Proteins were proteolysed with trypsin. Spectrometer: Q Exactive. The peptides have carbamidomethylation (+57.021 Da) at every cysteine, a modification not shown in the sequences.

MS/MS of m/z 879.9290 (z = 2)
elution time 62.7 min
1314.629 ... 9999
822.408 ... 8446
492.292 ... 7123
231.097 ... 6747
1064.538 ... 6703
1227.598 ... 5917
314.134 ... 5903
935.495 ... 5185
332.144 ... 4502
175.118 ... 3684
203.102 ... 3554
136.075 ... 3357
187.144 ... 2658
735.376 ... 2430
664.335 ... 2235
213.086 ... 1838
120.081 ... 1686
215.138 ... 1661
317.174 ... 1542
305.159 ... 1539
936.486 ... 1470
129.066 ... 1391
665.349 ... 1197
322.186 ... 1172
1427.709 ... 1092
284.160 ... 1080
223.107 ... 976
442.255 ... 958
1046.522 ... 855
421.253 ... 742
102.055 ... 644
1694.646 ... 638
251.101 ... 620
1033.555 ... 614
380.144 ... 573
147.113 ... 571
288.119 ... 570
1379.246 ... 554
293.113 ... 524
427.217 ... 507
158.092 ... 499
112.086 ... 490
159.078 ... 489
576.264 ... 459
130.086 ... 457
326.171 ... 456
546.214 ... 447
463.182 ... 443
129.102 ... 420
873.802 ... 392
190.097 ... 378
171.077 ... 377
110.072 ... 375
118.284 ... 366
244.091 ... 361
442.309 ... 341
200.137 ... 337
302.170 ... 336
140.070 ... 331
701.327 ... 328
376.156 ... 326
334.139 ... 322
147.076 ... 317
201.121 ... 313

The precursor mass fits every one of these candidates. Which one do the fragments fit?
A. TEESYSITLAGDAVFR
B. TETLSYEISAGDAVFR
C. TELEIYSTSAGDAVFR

The peptide is TETLSYEISAGDAVFR (B). Matched fragment ions of the b and y series: 7 for A, 14 for B and 8 for C.

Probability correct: 99%
Assigned peaks: 175.12 = y(1); 322.19 = y(2); 421.25 = y(3); 492.29 = y(4); 664.34 = y(6); 735.38 = y(7); 822.41 = y(8); 935.50 = y(9); 1064.54 = y(10); 1227.60 = y(11); 1314.63 = y(12); 1427.71 = y(13); 231.10 = b(2); 332.14 = b(3); 158.09 = y(1)-17; 305.16 = y(2)-17; 1046.52 = y(10)-18; 213.09 = b(2)-18; 314.13 = b(3)-18; 427.22 = b(4)-18; 203.10 = a(2); 129.07 = internal AG; 159.08 = internal SA; 187.14 = internal TL-28; 201.12 = internal LS; 215.14 = internal TL; 223.11 = internal SY-28; 244.09 = internal AGD; 251.10 = internal SY; 284.16 = internal TLS-18; 293.11 = internal YE; 302.17 = internal TLS; 380.14 = internal SYE; 102.06 = E immonium; 112.09 = R-17 immonium; 120.08 = F immonium; 136.08 = Y immonium